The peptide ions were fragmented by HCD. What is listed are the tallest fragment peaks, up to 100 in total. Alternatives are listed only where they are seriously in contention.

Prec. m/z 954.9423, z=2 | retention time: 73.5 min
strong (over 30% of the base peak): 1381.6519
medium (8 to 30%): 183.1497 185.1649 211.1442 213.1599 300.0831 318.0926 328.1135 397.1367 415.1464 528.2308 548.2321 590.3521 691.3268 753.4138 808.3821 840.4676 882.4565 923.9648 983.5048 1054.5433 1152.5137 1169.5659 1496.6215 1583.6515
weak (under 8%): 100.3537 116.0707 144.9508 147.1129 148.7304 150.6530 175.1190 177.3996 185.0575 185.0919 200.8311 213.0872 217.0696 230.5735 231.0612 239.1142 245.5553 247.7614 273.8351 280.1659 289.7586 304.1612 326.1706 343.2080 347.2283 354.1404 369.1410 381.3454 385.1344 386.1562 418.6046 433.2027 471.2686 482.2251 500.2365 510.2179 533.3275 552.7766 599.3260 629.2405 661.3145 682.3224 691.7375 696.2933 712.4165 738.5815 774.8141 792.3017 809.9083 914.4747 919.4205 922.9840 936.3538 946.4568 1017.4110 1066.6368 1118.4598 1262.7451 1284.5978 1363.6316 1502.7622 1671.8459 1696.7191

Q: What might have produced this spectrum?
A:
* LVISDGGDSEQFIDEER (99%)

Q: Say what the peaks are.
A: 175.1190 y1 +R; 304.1612 y2 +E; 433.2027 y3 +E; 548.2321 y4 +D; 661.3145 y5 +I; 808.3821 y6 +F; 1152.5137 y9 +SEQ; 1496.6215 y13; 1583.6515 y14 +S; 1696.7191 y15 +I; 213.1599 b2 +LV; 919.4205 y7-NH3; 185.1649 a2